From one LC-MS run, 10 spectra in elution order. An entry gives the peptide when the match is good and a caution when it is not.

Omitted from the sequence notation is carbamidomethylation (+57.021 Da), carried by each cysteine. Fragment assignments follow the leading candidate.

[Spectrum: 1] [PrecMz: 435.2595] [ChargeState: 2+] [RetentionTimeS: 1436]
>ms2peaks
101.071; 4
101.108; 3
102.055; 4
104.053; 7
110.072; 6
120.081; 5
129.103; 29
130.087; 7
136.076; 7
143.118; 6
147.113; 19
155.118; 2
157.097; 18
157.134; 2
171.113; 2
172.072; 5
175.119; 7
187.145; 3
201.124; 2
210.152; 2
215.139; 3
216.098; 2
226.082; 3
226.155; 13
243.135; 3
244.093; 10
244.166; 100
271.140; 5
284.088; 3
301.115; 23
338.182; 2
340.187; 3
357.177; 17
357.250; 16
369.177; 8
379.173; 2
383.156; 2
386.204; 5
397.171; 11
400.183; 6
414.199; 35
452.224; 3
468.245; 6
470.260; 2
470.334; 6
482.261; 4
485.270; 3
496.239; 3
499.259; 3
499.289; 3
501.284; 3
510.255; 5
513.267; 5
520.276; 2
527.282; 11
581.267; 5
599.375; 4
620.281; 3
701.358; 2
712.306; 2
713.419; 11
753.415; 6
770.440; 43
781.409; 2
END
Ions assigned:
147.113: y1 +K
244.166: y2 +P
357.250: y3 +I
470.334: y4 +I
599.375: y5 +E
713.419: y6 +N
770.440: y7 +G
157.097: b2 +VG
271.140: b3 +N
400.183: b4 +E
513.267: b5 +I
130.087: y1-NH3
226.155: y2-H2O
753.415: y7-NH3
383.156: b4-NH3
496.239: b5-NH3
129.103: a2
485.270: a5
172.072: GN internal
215.139: EI-CO internal
216.098: NE-CO internal
226.082: NE-H2O internal
243.135: EI internal
244.093: NE internal
301.115: GNE internal
357.177: NEI internal
414.199: GNEI internal
470.260: NEII internal
101.108: K immonium
102.055: E immonium
Proposed peptide: VGNEIIPK, probability 99%
Elemental formula: C39H68N10O12
Theoretical neutral mass: 868.5018 Da
Protein match: Uncharacterized protein LOC116307656 (LOC116307656, A0A6P8J2K8)
Residues whose order the peaks leave open: none

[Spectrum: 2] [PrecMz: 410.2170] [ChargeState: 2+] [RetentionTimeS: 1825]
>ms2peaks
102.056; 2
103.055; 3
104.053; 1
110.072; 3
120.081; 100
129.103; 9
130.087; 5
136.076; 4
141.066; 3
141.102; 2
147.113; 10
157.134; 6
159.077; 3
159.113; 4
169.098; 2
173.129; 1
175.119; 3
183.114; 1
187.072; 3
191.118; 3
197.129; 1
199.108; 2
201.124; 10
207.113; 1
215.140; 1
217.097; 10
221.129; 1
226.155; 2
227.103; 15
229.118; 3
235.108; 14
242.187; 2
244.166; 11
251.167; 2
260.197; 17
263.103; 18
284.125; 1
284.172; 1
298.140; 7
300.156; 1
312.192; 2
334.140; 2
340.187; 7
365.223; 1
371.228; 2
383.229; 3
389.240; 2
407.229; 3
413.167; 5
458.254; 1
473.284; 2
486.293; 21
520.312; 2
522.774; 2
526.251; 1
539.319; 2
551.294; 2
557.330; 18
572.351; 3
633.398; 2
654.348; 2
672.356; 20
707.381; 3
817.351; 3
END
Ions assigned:
147.113: y1 +K
260.197: y2 +I
389.240: y3 +E
486.293: y4 +P
557.330: y5 +A
672.356: y6 +D
263.103: b2 +FD
334.140: b3 +A
129.103: y1-H2O
130.087: y1-NH3
242.187: y2-H2O
371.228: y3-H2O
539.319: y5-H2O
654.348: y6-H2O
235.108: a2
141.102: AP-CO internal
159.077: DA-CO internal
169.098: AP internal
187.072: DA internal
199.108: PE-CO internal
227.103: PE internal
284.125: DAP internal
298.140: APE internal
340.187: PEI internal
413.167: DAPE internal
102.056: E immonium
120.081: F immonium
Proposed peptide: FDAPEIK, probability 99%
Elemental formula: C38H58N8O12
Theoretical neutral mass: 818.4174 Da
Protein match: Stress-70 protein, mitochondrial-like (LOC116296580, A0A6P8HYV7)
Residues whose order the peaks leave open: none

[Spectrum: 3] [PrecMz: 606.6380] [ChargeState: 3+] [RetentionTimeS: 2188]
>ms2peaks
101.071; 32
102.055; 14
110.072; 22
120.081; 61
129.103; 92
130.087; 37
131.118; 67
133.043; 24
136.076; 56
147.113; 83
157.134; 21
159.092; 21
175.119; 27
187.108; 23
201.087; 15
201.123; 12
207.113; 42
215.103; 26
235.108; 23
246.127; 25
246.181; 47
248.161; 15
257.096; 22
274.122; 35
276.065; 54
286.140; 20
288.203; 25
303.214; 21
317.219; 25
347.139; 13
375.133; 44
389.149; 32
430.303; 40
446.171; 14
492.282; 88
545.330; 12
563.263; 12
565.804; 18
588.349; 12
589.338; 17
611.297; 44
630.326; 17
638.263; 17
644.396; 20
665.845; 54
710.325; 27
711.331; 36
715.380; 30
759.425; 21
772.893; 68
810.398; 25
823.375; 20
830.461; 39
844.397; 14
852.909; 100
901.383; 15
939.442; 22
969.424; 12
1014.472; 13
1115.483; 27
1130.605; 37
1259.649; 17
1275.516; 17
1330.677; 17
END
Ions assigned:
147.113: y1 +K
246.181: y2 +V
317.219: y3 +A
430.303: y4 +L
545.330: y5 +D
644.396: y6 +V
759.425: y7 +D
830.461: y8 +A
1130.605: y11 +GDK
565.804: y11 2+
1259.649: y12 +E
630.326: y12 2+
1330.677: y13 +A
665.845: y13 2+
715.380: y14 2+ +V
772.893: y15 2+ +D
852.909: y16 2+ +C
274.122: b2 +IC
389.149: b3 +D
129.103: y1-H2O
130.087: y1-NH3
844.397: y16-NH3 2+
246.127: a2
286.140: DVA internal
375.133: CDV internal
446.171: CDVA internal
102.055: E immonium
133.043: C(cam) immonium
Proposed peptide: ICDVAEGDKADVDLAVK, probability 99%
Elemental formula: C76H128N20O29S
Theoretical neutral mass: 1816.8877 Da
Protein match: Aldehyde dehydrogenase, mitochondrial-like (LOC116289167, A0A6P8H691)
Residues whose order the peaks leave open: G7-K9

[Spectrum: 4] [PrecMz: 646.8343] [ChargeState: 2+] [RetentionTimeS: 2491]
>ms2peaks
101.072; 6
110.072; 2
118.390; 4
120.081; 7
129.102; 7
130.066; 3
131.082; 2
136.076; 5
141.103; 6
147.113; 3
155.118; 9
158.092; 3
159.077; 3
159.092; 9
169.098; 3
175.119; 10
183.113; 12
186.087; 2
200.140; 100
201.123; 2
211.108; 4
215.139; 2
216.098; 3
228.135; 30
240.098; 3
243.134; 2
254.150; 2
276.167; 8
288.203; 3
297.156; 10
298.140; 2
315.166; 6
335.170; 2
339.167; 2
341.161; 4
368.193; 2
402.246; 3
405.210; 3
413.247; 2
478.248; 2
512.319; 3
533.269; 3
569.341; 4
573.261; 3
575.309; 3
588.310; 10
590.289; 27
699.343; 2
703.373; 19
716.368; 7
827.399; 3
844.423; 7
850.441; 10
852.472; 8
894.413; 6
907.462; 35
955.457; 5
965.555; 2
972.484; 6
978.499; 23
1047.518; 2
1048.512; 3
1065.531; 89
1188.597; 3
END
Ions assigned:
175.119: y1 +R
276.167: y2 +T
405.210: y3 +E
533.269: y4 +Q
850.441: y7 +FLG
907.462: y8 +G
978.499: y9 +A
1065.531: y10 +S
228.135: b2 +NI
315.166: b3 +S
590.289: b6 +AGF
703.373: b7 +L
158.092: y1-NH3
1047.518: y10-H2O
1048.512: y10-NH3
211.108: b2-NH3
297.156: b3-H2O
298.140: b3-NH3
368.193: b4-H2O
573.261: b6-NH3
200.140: a2
131.082: SA-CO internal
159.077: SA internal
183.113: IS-H2O internal
186.087: GQ internal
201.123: IS internal
216.098: SAG internal
101.072: Q immonium
120.081: F immonium
Proposed peptide: NISAGFLGQETR, probability 99%
Elemental formula: C55H89N17O19
Theoretical neutral mass: 1291.6521 Da
Protein match: Sushi, von Willebrand factor type A, EGF and pentraxin domain-containing protein 1-like (LOC116304347, A0A6P8IUS3)
Residues whose order the peaks leave open: N1-I2
Likely co-fragmented peptide: KANVVGPWIQQQGENLR, charge 3, m/z 646.35; its peaks: y2 288.203, y3 402.246, b4 413.247, b5 512.319, b6 569.341, y5 588.310, y6 716.368, y7 844.423, b8 852.472, b9 965.555, y8 972.484

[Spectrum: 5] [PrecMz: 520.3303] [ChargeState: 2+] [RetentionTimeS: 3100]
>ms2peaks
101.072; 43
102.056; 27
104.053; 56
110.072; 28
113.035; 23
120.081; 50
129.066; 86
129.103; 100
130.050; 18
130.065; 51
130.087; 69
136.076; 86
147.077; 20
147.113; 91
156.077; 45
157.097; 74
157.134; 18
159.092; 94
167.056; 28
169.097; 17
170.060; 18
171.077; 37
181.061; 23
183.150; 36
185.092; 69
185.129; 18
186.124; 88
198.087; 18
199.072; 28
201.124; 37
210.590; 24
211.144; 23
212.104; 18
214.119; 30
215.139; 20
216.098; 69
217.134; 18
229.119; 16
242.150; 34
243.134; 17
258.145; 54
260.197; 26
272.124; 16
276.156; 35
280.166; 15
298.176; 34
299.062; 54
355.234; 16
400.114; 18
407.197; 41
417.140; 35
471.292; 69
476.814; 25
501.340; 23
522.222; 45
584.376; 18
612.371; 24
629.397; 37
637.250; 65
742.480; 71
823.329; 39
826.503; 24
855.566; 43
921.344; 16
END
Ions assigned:
147.113: y1 +K
260.197: y2 +L
501.340: y4 +LQ
629.397: y5 +Q
742.480: y6 +L
855.566: y7 +L
476.814: y8 2+ +P
185.092: b2 +SP
298.176: b3 +L
129.103: y1-H2O
130.087: y1-NH3
612.371: y5-NH3
280.166: b3-H2O
157.097: a2
355.234: LLQ internal
101.072: Q immonium
Proposed peptide: SPLLQLQLK, probability 99%
Elemental formula: C48H86N12O13
Theoretical neutral mass: 1038.6437 Da
Protein match: FERM domain-containing protein 8 (LOC116297022, A0A6P8I7H7)
Residues whose order the peaks leave open: L6-Q7

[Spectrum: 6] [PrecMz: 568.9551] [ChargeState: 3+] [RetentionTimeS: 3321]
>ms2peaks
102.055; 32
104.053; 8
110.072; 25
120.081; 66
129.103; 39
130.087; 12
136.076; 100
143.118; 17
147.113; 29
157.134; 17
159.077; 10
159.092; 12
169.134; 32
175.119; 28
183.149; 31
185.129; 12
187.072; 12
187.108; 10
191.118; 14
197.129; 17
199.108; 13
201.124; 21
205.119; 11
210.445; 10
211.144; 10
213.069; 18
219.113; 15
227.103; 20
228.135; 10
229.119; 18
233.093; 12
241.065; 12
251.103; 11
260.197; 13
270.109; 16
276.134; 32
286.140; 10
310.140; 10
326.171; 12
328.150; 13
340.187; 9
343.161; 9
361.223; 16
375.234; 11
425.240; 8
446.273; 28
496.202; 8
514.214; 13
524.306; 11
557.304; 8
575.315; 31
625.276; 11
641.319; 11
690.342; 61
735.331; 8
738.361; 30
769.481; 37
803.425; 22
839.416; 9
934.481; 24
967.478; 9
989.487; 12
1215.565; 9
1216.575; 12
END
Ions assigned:
175.119: y1 +R
375.234: y3 +TV
446.273: y4 +A
575.315: y5 +E
690.342: y6 +D
803.425: y7 +I
989.487: y9 +GE
219.113: b2 +FA
276.134: b3 +G
557.304: y5-H2O
191.118: a2
310.140: PET-H2O internal
328.150: PET internal
340.187: LPE internal
514.214: PETGE internal
102.055: E immonium
120.081: F immonium
Proposed peptide: FAGLPETGEIDEATVR, probability 99%
Elemental formula: C74H117N19O27
Theoretical neutral mass: 1703.8366 Da
Residues whose order the peaks leave open: F1-A2, L4-T7, G8-E9, T14-V15

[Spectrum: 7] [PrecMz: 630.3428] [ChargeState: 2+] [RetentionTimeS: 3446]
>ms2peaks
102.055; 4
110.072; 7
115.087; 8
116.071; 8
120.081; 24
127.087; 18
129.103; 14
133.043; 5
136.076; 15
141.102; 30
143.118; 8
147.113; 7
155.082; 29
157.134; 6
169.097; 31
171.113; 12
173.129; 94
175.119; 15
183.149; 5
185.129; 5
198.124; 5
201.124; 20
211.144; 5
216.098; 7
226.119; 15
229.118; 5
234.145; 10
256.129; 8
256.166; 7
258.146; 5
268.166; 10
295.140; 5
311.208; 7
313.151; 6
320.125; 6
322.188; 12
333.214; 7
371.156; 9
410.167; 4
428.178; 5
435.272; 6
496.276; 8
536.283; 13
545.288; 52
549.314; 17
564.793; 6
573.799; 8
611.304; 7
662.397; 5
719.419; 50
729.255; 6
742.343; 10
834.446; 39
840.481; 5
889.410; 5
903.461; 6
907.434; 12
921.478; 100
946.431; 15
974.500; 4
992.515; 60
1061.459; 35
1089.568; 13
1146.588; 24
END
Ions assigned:
175.119: y1 +R
322.188: y2 +F
435.272: y3 +I
549.314: y4 +N
662.397: y5 +L
719.419: y6 +G
834.446: y7 +D
921.478: y8 +S
992.515: y9 +A
1089.568: y10 +P
545.288: y10 2+
1146.588: y11 +G
573.799: y11 2+
171.113: b2 +IG
268.166: b3 +P
903.461: y8-H2O
974.500: y9-H2O
536.283: y10-H2O 2+
564.793: y11-H2O 2+
143.118: a2
127.087: GP-CO internal
141.102: PA-CO internal
155.082: GP internal
169.097: PA internal
226.119: GPA internal
256.129: PAS internal
313.151: GPAS internal
371.156: PASD internal
428.178: PASDG internal
120.081: F immonium
Proposed peptide: IGPASDGLNIFR, probability 99%
Elemental formula: C56H90N16O17
Theoretical neutral mass: 1258.6670 Da
Protein match: Uncharacterized protein LOC116300941 (LOC116300941, A0A6P8IGE3)
Residues whose order the peaks leave open: none

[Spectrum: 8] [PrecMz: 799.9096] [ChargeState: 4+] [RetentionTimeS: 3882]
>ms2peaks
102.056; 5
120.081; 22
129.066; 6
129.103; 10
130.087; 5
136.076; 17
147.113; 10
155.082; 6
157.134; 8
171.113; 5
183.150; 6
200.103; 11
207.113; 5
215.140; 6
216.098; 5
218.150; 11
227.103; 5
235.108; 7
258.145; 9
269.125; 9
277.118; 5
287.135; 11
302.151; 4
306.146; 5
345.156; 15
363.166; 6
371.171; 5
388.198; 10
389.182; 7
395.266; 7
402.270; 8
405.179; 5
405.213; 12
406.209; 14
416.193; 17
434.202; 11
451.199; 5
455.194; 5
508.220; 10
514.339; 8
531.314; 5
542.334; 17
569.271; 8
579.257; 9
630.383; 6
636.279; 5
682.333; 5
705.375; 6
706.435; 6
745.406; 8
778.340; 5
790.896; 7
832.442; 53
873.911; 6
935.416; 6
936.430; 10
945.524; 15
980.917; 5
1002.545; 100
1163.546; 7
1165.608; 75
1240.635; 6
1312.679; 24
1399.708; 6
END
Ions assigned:
147.113: y1 +K
705.375: y7
873.911: y17 2+
1240.635: b12
129.103: y1-H2O
130.087: y1-NH3
157.134: a2
102.056: E immonium
Proposed peptide: AIEAAADEEKLVPLPGETPESCALELGATSK, probability 60%

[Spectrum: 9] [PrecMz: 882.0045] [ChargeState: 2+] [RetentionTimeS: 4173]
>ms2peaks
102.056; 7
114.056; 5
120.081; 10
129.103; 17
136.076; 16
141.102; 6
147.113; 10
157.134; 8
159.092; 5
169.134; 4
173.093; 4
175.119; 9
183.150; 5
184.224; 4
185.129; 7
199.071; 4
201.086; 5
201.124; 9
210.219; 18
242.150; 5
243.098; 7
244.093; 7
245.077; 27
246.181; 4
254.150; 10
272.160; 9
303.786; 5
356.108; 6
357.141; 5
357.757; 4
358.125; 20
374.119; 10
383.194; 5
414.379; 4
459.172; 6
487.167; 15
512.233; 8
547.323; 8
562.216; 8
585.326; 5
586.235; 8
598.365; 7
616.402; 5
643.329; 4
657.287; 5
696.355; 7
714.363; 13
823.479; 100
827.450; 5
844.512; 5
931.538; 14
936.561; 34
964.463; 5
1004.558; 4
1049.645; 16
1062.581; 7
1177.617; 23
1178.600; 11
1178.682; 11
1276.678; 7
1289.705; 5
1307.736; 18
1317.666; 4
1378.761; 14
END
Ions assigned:
175.119: y1 +R
598.365: y6
823.479: y8 +PQ
936.561: y9 +L
1049.645: y10 +I
1178.682: y11 +E
1307.736: y12 +E
1378.761: y13 +A
185.129: b2 +AL
272.160: b3 +S
585.326: b6 +LAE
714.363: b7 +E
827.450: b8 +I
1289.705: y12-H2O
254.150: b3-H2O
696.355: b7-H2O
157.134: a2
173.093: AE-CO internal
201.086: AE internal
201.124: LS internal
102.056: E immonium
Proposed peptide: ALSLAEEILPQGPVAVR, probability 90%
Elemental formula: C79H135N21O24
Theoretical neutral mass: 1761.9989 Da
Protein match: Methylglutaconyl-CoA hydratase, mitochondrial-like (LOC116301613, A0A6P8IIR2)
Residues whose order the peaks leave open: A1-L2, P10-Q11, G12-V16

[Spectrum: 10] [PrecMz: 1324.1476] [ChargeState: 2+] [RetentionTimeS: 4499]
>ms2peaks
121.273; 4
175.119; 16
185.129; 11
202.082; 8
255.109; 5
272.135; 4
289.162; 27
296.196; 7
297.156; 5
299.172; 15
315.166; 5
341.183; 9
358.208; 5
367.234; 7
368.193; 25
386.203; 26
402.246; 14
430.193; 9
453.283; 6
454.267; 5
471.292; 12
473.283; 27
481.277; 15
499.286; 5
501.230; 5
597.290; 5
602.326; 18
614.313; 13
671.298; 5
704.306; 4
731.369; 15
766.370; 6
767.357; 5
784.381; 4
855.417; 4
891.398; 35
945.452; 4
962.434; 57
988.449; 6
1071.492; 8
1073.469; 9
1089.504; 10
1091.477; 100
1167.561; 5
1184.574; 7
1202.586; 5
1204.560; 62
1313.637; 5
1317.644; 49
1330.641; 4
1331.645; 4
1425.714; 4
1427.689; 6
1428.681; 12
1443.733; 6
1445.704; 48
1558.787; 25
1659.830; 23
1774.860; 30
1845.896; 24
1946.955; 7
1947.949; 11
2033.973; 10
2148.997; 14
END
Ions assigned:
175.119: y1 +R
289.162: y2 +N
402.246: y3 +I
473.283: y4 +A
602.326: y5 +E
731.369: y6 +E
891.398: y7 +C
962.434: y8 +A
1091.477: y9 +E
1204.560: y10 +I
1317.644: y11 +L
1445.704: y12 +Q
1558.787: y13 +L
1659.830: y14 +T
1774.860: y15 +D
1845.896: y16 +A
1946.955: y17 +T
2033.973: y18 +S
2148.997: y19 +D
185.129: b2 +LA
299.172: b3 +N
386.203: b4 +S
499.286: b5 +I
614.313: b6 +D
988.449: b10
1089.504: b11 +T
1202.586: b12 +L
1330.641: b13 +Q
1443.733: b14 +L
272.135: y2-NH3
1073.469: y9-H2O
1427.689: y12-H2O
1428.681: y12-NH3
368.193: b4-H2O
481.277: b5-H2O
597.290: b6-NH3
784.381: b8-H2O
855.417: b9-H2O
1071.492: b11-H2O
1184.574: b12-H2O
1425.714: b14-H2O
358.208: a4
471.292: a5
202.082: NS internal
297.156: NSI-H2O internal
315.166: NSI internal
430.193: NSID internal
1331.645: b13 13C
1947.949: y17 13C
Proposed peptide: LANSIDSTADTLQLIEACEEAINR, probability 99%
Elemental formula: C109H183N31O43S
Theoretical neutral mass: 2646.2807 Da
Protein match: Vinculin (LOC116293823, A0A6P8HPZ5)
Residues whose order the peaks leave open: L1-A2

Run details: The sample was sourced from Actinia fragacea. Sample details: extract: SDT buffer protein extract, trypsin digest. Proteolysis: trypsin. Mass spectrometer Q Exactive HF, fragmentation HCD.